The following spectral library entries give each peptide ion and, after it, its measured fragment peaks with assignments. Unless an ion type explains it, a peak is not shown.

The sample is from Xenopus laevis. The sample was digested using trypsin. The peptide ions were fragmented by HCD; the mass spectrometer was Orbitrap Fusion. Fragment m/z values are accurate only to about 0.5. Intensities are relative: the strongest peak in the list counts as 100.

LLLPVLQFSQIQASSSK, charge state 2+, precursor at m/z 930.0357
129.1	43	y1-H2O
199.2	51	a2
227.2	76	b2
408.2	24	y4
536.3	24	b5
607.2	32	y6
760.5	100	y14^2 or b7-NH3
817.1	44	y15^2
873.5	34	y16^2
935.3	42	y9
1082.3	68	y10
1083.5	47	y10 iso1
1210.5	47	y11
1211.5	30	y11 iso1
1323.5	36	y12
1324.5	30	y12 iso1
1519.7	49	y14
Reliability: 99%

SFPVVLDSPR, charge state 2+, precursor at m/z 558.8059
207.1	58	a2
235.1	15	b2
359.1	51	y3
441.9	80	y8^2
474.2	31	y4
587.2	63	y5
588.2	18	y5 iso1
686.2	100	y6
687.2	47	y6 iso1
785.3	33	y7
882.4	58	y8
883.4	38	y8 iso1
Reliability: 99%

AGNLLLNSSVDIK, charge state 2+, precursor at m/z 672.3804
129.1	29	b2 or y1-H2O
147.2	16	y1
243.1	93	b3
260.1	23	y2
328.2	31	a4
356.2	38	b4
375.2	22	y3
441.2	16	a5
452.2	20	b5-NH3
469.3	20	b5
474.4	11	y4
561.3	15	y5
565.3	9	b6-NH3
648.3	19	y6
649.3	8	y6 iso1
679.3	12	b7-NH3
745.3	8	y7-NH3
762.3	58	y7
763.4	27	y7 iso1
858.5	5	y8-NH3
875.4	100	y8
876.4	50	y8 iso1
971.5	8	y9-NH3
988.5	58	y9
989.5	36	y9 iso1
1084.5	3	b11
1101.6	12	y10
1102.7	7	y10 iso1
Reliability: 99%

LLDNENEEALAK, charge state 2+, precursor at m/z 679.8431
147.1	22	y1
199.1	100	a2
218.0	26	y2
227.1	27	b2
331.1	15	y3
342.1	16	b3
402.2	23	y4
531.2	12	y5
568.2	9	b5-NH3
757.3	8	y7-NH3
774.2	27	y7
775.1	16	y7 iso1
903.3	9	y8
1017.4	18	y9
1028.4	7	b9
1132.4	59	y10
1245.5	8	y11
Reliability: 99%